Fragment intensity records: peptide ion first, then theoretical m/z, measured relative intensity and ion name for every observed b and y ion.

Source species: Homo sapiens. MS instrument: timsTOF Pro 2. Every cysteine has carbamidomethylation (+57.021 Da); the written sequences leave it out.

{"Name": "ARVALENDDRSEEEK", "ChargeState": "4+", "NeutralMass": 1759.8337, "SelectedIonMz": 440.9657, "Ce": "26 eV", "mz_array": [892.401,640.378,625.760,511.335,446.704,398.251,327.214], "intensity_array": [456,381,673,673,803,476,1000], "assignment": ["y_7","b_6","y_10++","b_5","y_7++","b_4","b_3"]}

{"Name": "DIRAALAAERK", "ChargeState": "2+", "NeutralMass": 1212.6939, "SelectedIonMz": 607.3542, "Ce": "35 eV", "mz_array": [829.489,782.452,758.452,711.415,687.415,574.331,503.294,303.214], "intensity_array": [1000,652,831,178,1000,822,525,822], "assignment": ["y_8","b_8","y_7","b_7","y_6","y_5","y_4","y_2"]}

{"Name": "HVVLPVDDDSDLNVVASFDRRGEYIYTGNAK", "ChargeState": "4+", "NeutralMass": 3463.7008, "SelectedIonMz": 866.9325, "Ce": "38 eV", "mz_array": [1192.548,1137.087,1115.537,1097.542,1077.521,929.473,924.455,760.435,449.287,336.203,237.135], "intensity_array": [482,857,1000,848,616,473,581,330,438,518,884], "assignment": ["b_11","y_20++","y_10","b_20++","b_10","y_8","y_16++","b_7","b_4","b_3","b_2"]}

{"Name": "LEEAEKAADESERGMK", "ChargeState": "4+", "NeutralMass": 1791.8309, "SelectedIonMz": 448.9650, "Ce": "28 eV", "mz_array": [1350.632,1221.589,1093.494,1022.457,951.420,836.393,775.859,758.350,729.839,711.338,707.350,675.820,620.318,611.298,587.267,572.256,547.251,511.732,491.276,479.230,476.214,443.214,418.700,386.198,372.177,354.179,335.175,278.153,243.134], "intensity_array": [45,48,517,390,595,432,271,146,203,316,1000,143,372,318,104,115,452,208,177,127,444,150,193,46,79,202,298,68,357], "assignment": ["y_12","y_11","y_10","y_9","y_8","y_7","y_14++","b_14++","b_13++","y_13++","y_6","y_12++","y_5","y_11++","b_11++","b_5","y_10++","y_9++","y_4","b_9++","y_8++","b_4","y_7++","b_7++","b_3","y_6++","y_3","y_2","b_2"]}

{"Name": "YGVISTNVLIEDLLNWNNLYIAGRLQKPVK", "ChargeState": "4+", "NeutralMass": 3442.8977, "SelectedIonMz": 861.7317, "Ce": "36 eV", "mz_array": [1506.338,1417.757,1305.742,1304.673,1192.658,1189.646,1128.137,1070.623,1060.604,1014.081,996.631,957.539,947.520,900.518,834.436,807.478,750.456,735.367,693.435,636.893,621.324,555.361,320.160,221.092], "intensity_array": [210,154,129,256,375,127,215,451,102,237,137,68,232,1000,163,200,241,210,117,266,249,419,146,22], "assignment": ["y_26++","b_13","y_22++","b_12","y_20++","b_11","y_19++","y_18++","b_10","y_17++","y_9","y_16++","b_9","y_15++","b_8","y_14++","y_13++","b_7","y_12++","y_11++","b_6","y_10++","b_3","b_2"]}

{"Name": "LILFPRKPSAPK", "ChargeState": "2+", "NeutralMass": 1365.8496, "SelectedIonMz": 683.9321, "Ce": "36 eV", "mz_array": [1140.689,1123.699,1052.661,1027.605,965.629,880.536,868.577,783.484,740.482,627.382,499.287,487.328,402.235,340.259,315.203,244.166,227.175], "intensity_array": [325,556,498,407,202,1000,165,280,453,103,206,387,321,412,551,440,333], "assignment": ["y_10","b_10","b_9","y_9","b_8","y_8","b_7","y_7","b_6","y_6","y_5","b_4","y_4","b_3","y_3","y_2","b_2"]}

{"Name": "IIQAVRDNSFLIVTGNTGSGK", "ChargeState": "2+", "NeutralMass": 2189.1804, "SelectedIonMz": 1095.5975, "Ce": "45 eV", "mz_array": [1046.584,997.543,820.416,796.468,721.348], "intensity_array": [1000,707,515,525,545], "assignment": ["y_11","b_9","y_9","b_7","y_8"]}

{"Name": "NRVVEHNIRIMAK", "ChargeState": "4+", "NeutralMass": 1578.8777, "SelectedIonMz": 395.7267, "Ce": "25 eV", "mz_array": [845.503,731.460,717.393,681.875,655.374,618.376,598.331,559.812,556.306,491.784,481.762,469.288,462.274,423.255,370.220,368.198,271.151,218.150], "intensity_array": [432,993,439,777,453,257,1000,581,865,378,736,662,729,683,358,811,986,777], "assignment": ["y_7","y_6","b_12++","b_11++","y_11++","y_5","b_5","b_9++","y_9++","y_8++","b_8++","b_4","y_4","y_7++","b_3","b_6++","b_2","y_2"]}

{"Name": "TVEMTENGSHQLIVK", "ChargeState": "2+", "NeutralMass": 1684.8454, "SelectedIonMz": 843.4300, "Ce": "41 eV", "mz_array": [1485.737,1440.679,1356.694,1225.654,1214.511,1124.606,1086.452,995.563,881.520,862.361,824.499,737.467,600.408,461.206,359.265,330.166,246.181], "intensity_array": [579,507,600,364,179,386,650,479,757,457,636,686,407,571,929,1000,971], "assignment": ["y_13","b_13","y_12","y_11","b_11","y_10","b_10","y_9","y_8","b_8","y_7","y_6","y_5","b_4","y_3","b_3","y_2"]}

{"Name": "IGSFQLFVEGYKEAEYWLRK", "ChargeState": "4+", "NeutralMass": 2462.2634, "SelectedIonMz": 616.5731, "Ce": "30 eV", "mz_array": [1442.743,1030.036,966.007,965.520,909.465,894.483,892.493,835.930,793.424,786.396,765.441,721.875,646.356,611.833,602.377,547.785,533.272,416.298,258.145], "intensity_array": [288,669,1000,350,558,564,417,472,233,981,564,681,74,877,620,663,344,503,638], "assignment": ["y_11","y_16++","y_15++","y_7","y_14++","y_6","b_8","y_13++","b_7","y_12++","y_5","y_11++","b_6","y_9++","y_4","y_8++","b_5","y_3","b_3"]}

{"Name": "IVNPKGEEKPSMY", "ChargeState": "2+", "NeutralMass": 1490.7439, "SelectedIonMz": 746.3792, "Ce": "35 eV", "mz_array": [1279.599,1165.556,995.552,940.408,867.457,754.344,738.414,552.350,497.206,327.203,213.160], "intensity_array": [325,182,413,532,754,683,238,667,754,1000,190], "assignment": ["y_11","y_10","b_9","y_8","b_8","y_6","b_7","b_5","y_4","b_3","b_2"]}

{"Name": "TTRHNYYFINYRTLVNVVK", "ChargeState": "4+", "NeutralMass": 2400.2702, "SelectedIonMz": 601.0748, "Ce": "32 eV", "mz_array": [1091.657,1083.501,1078.555,1029.021,972.000,953.515,936.432,922.466,896.493,814.962,773.369,737.349,733.430,671.445,659.896,610.306,603.354,546.332,542.254,496.263,468.720,459.293,387.188,359.204,305.656], "intensity_array": [136,39,314,227,236,39,224,221,82,269,145,420,257,272,423,69,290,387,347,399,426,308,1000,477,526], "assignment": ["y_9","b_8","b_17++","b_16++","b_15++","y_15++","b_7","b_14++","y_14++","y_13++","b_6","b_11++","y_12++","y_6","y_11++","b_5","y_10++","y_9++","b_8++","b_4","b_7++","y_4","b_6++","b_3","b_5++"]}